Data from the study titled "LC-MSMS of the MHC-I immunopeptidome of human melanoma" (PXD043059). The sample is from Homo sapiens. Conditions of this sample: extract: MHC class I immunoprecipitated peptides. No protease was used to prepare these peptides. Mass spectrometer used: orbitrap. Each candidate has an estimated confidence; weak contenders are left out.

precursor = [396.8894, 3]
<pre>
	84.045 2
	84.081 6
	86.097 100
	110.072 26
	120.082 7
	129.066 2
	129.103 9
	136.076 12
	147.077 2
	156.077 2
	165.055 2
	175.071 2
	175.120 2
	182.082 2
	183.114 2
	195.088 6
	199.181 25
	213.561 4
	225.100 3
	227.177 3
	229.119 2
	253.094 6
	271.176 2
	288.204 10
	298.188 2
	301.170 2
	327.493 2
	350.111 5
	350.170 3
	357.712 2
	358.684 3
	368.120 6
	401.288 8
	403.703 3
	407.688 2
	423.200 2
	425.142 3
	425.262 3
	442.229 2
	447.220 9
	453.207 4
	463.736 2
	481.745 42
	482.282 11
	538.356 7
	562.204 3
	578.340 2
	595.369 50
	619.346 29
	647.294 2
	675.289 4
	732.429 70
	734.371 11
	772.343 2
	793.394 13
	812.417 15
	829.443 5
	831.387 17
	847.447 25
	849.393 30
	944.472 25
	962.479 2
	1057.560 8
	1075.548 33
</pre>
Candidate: LLDDHGHIRI
Assignment confidence: highly likely, 95%
Could also be: nothing close
PTMs: none; Elemental formula: C52H85N17O15; Precursor error: +4.4 ppm; Backbone bonds with an ion: 7 of 9; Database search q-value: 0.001; Protein match: G protein-coupled receptor kinase 6 (GRK6, P43250); Protein positions: 318-327; Measured neutral mass: 1187.646 Da; Residues the ladder does not order: G6-H7
Assignments:
<pre>
	84.045 2 (?)
	84.081 6 (?)
	86.097 100 (imm. L/I)
	110.072 26 (imm. H)
	120.082 7 (?)
	129.066 2 (?)
	129.103 9 (?)
	136.076 12 (?)
	147.077 2 (?)
	156.077 2 (?)
	165.055 2 (?)
	175.071 2 (?)
	175.120 2 (?)
	182.082 2 (?)
	183.114 2 (?)
	195.088 6 (internal HG)
	199.181 25 (a2)
	213.561 4 (?)
	225.100 3 (internal DH-CO)
	227.177 3 (b2)
	229.119 2 (internal LD)
	253.094 6 (internal DH)
	271.176 2 (y2-NH3)
	288.204 10 (y2)
	298.188 2 (y5++)
	301.170 2 (?)
	327.493 2 (?)
	350.111 5 (?)
	350.170 3 (?)
	357.712 2 (?)
	358.684 3 (?)
	368.120 6 (internal DDH)
	401.288 8 (y3)
	403.703 3 (?)
	407.688 2 (?)
	423.200 2 (?)
	425.142 3 (internal DDHG)
	425.262 3 (?)
	442.229 2 (b8-H2O++)
	447.220 9 (?)
	453.207 4 (?)
	463.736 2 (?)
	481.745 42 (y8++)
	482.282 11 (?)
	538.356 7 (?)
	562.204 3 (?)
	578.340 2 (y5-NH3)
	595.369 50 (y5)
	619.346 29 (?)
	647.294 2 (?)
	675.289 4 (?)
	732.429 70 (y6)
	734.371 11 (?)
	772.343 2 (?)
	793.394 13 (?)
	812.417 15 (?)
	829.443 5 (y7-H2O)
	831.387 17 (?)
	847.447 25 (y7)
	849.393 30 (?)
	944.472 25 (y8-H2O)
	962.479 2 (y8)
	1057.560 8 (b9)
	1075.548 33 (?)
</pre>